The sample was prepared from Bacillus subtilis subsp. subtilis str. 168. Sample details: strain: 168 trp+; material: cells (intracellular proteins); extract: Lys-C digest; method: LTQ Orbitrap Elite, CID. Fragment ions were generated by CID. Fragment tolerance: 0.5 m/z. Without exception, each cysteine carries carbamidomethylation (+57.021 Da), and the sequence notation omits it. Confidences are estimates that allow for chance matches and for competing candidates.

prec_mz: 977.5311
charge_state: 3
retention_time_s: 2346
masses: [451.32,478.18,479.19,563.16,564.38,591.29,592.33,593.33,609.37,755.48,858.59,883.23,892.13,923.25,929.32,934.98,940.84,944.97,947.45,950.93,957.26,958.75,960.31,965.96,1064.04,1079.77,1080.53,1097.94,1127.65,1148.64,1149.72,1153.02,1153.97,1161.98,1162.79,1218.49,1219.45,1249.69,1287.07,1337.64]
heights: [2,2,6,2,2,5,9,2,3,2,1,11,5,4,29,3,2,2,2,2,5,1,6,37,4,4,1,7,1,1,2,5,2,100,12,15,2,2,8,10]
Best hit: QETHLPVFVDVTHSTGRRDLLLPTAK - 90%
Modified residues: none
Precursor mass error: -2.0 ppm
Intensity explained: 57%
From protein: Protein AroA(G) (aroA, P39912)
Location: 284-309
Organism: Bacillus subtilis
Neutral mass: 2929.571 Da
Stretches of unproven order: P6-V9, V11-D19, L20-K26
Peak identities:
ion	m/z
y7	755.48
y16^2	883.23
y17^2	940.84
y21^2	1161.98
y22^2	1218.49
y23^2	1287.07
y24^2	1337.64
y24^3	892.13
y25^3	934.98
b5	609.37
b4-NH3	479.19
b5-H2O	591.29
b19-H2O^2	1079.77
b5-NH3 or y10^2	592.33